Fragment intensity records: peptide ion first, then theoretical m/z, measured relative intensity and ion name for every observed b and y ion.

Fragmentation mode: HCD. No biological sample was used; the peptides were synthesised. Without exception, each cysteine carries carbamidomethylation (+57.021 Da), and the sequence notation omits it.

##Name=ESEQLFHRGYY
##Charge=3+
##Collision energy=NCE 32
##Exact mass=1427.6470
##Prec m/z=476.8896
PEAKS
- 182.081 [65%] <y1>
- 217.082 [14%] <b2>
- 345.145 [22%] <y2>
- 348.167 [41%] <y5^2>
- 421.701 [43%] <y6^2>
- 478.243 [33%] <y7^2>
- 514.251 [7%] <b8^2>
- 542.272 [16%] <y8^2>
- 542.762 [5%] <b9^2>
- 558.267 [41%] <y4>
- 606.793 [10%] <y9^2>
- 650.309 [15%] <y10^2>
- 695.326 [100%] <y5>
- 842.394 [80%] <y6>
- 955.478 [33%] <y7>
- 1083.537 [3%] <y8>

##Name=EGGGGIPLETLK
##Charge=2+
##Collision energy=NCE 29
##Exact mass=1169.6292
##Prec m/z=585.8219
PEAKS
- 147.113 [2%] <y1>
- 187.071 [2%] <b2>
- 260.197 [2%] <y2>
- 350.716 [7%] <y6^2>
- 358.136 [3%] <b5>
- 361.245 [5%] <y3>
- 471.220 [3%] <b6>
- 490.287 [4%] <y4>
- 603.371 [2%] <y5>
- 700.424 [100%] <y6>
- 813.508 [3%] <y7>
- 870.529 [4%] <y8>
- 927.551 [3%] <y9>
- 984.572 [4%] <y10>
- 1041.594 [2%] <y11>

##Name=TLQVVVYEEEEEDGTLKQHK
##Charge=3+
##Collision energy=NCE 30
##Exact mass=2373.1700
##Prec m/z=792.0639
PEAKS
- 147.113 [11%] <y1>
- 215.139 [46%] <b2>
- 284.172 [24%] <y2>
- 327.208 [10%] <y5^2>
- 343.198 [66%] <b3>
- 412.230 [11%] <y3>
- 442.266 [22%] <b4>
- 540.325 [11%] <y4>
- 541.334 [6%] <b5>
- 657.320 [6%] <y11^2>
- 786.363 [37%] <y13^2>
- 811.478 [39%] <y7>
- 867.894 [100%] <y14^2>
- 917.429 [68%] <y15^2>
- 926.505 [19%] <y8>
- 966.963 [92%] <y16^2>
- 1016.497 [70%] <y17^2>
- 1055.548 [19%] <y9>
- 1080.526 [32%] <y18^2>
- 1184.591 [18%] <y10>
- 1313.633 [7%] <y11>

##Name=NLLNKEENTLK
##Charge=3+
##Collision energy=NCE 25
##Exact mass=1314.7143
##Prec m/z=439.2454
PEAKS
- 147.113 [7%] <y1>
- 228.134 [16%] <b2>
- 260.197 [2%] <y2>
- 341.218 [3%] <b3>
- 361.245 [3%] <y3>
- 431.237 [11%] <y7^2>
- 475.287 [5%] <y4>
- 488.259 [48%] <y8^2>
- 544.801 [100%] <y9^2>
- 601.343 [15%] <y10^2>
- 604.330 [6%] <y5>
- 733.373 [12%] <y6>
- 861.468 [7%] <y7>
- 975.511 [2%] <y8>

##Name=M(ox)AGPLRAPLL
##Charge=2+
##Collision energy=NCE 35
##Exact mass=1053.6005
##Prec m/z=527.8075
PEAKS
- 132.102 [17%] <y1>
- 219.080 [54%] <b2>
- 245.186 [3%] <y2>
- 276.101 [12%] <b3>
- 321.673 [6%] <b6^2>
- 342.239 [9%] <y3>
- 357.192 [26%] <b7^2>
- 390.261 [5%] <y7^2>
- 405.718 [13%] <b8^2>
- 413.276 [5%] <y4>
- 418.771 [2%] <y8^2>
- 462.260 [4%] <b9^2>
- 569.377 [11%] <y5>
- 642.339 [6%] <b6>
- 682.461 [4%] <y6>
- 713.376 [23%] <b7>
- 779.514 [62%] <y7>
- 836.535 [100%] <y8>
- 907.572 [26%] <y9>
- 923.513 [11%] <b9>

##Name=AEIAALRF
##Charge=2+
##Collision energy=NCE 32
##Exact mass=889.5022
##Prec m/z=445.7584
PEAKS
- 166.086 [5%] <y1>
- 201.087 [52%] <b2>
- 314.171 [7%] <b3>
- 322.187 [4%] <y2>
- 385.208 [2%] <b4>
- 435.271 [12%] <y3>
- 506.309 [40%] <y4>
- 577.346 [100%] <y5>
- 690.430 [64%] <y6>
- 819.472 [3%] <y7>

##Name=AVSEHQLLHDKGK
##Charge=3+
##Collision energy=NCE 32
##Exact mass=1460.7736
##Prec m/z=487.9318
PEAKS
- 147.113 [3%] <y1>
- 171.113 [26%] <b2>
- 204.134 [15%] <y2>
- 258.145 [3%] <b3>
- 292.661 [6%] <y5^2>
- 332.229 [18%] <y3>
- 349.203 [1%] <y6^2>
- 447.256 [12%] <y4>
- 469.775 [3%] <y8^2>
- 524.246 [1%] <b5>
- 538.304 [42%] <y9^2>
- 565.783 [1%] <b10^2>
- 584.315 [20%] <y5>
- 602.825 [7%] <y10^2>
- 646.341 [100%] <y11^2>
- 652.305 [3%] <b6>
- 695.875 [8%] <y12^2>
- 697.399 [9%] <y6>
- 765.389 [4%] <b7>
- 810.483 [10%] <y7>
- 878.473 [1%] <b8>
- 938.542 [7%] <y8>
- 1075.601 [2%] <y9>

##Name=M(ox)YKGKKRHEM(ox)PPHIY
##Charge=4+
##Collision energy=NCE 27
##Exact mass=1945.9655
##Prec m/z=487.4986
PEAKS
- 182.081 [13%] <y1>
- 295.165 [17%] <y2>
- 441.222 [9%] <b10^3>
- 546.296 [4%] <y13^3>
- 551.610 [100%] <b13^3>
- 589.305 [9%] <b14^3>
- 600.651 [4%] <y14^3>
- 626.330 [9%] <y5>

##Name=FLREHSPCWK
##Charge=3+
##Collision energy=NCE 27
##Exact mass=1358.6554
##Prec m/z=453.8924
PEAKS
- 147.113 [10%] <y1>
- 261.160 [2%] <b2>
- 295.641 [38%] <y4^2>
- 333.192 [23%] <y2>
- 339.157 [21%] <y5^2>
- 342.185 [79%] <b5^2>
- 385.701 [85%] <b6^2>
- 407.687 [2%] <y6^2>
- 417.261 [4%] <b3>
- 434.227 [4%] <b7^2>
- 493.223 [21%] <y3>
- 514.243 [19%] <b8^2>
- 546.303 [6%] <b4>
- 550.259 [19%] <y8^2>
- 590.276 [100%] <y4>
- 606.801 [31%] <y9^2>
- 607.282 [33%] <b9^2>
- 677.308 [29%] <y5>
- 683.362 [31%] <b5>
- 770.394 [10%] <b6>

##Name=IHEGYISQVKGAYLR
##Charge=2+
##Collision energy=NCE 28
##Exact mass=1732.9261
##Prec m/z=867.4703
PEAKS
- 175.119 [17%] <y1>
- 251.150 [70%] <b2>
- 288.203 [5%] <y2>
- 380.193 [43%] <b3>
- 437.214 [10%] <b4>
- 579.325 [28%] <y5>
- 600.278 [37%] <b5>
- 677.878 [10%] <y12^2>
- 707.420 [15%] <y6>
- 713.362 [31%] <b6>
- 742.399 [54%] <y13^2>
- 800.394 [6%] <b7>
- 806.488 [13%] <y7>
- 810.928 [100%] <y14^2>
- 928.452 [8%] <b8>
- 934.547 [10%] <y8>
- 1021.579 [61%] <y9>
- 1027.521 [15%] <b9>
- 1134.663 [27%] <y10>
- 1155.616 [6%] <b10>
- 1354.748 [50%] <y12>
- 1483.790 [68%] <y13>

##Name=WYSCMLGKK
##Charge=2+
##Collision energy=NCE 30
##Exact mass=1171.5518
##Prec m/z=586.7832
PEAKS
- 147.113 [20%] <y1>
- 275.208 [4%] <y2>
- 332.229 [11%] <y3>
- 350.150 [9%] <b2>
- 412.212 [4%] <y7^2>
- 437.182 [2%] <b3>
- 445.313 [5%] <y4>
- 493.744 [4%] <y8^2>
- 576.354 [5%] <y5>
- 736.384 [13%] <y6>
- 823.416 [100%] <y7>
- 986.480 [41%] <y8>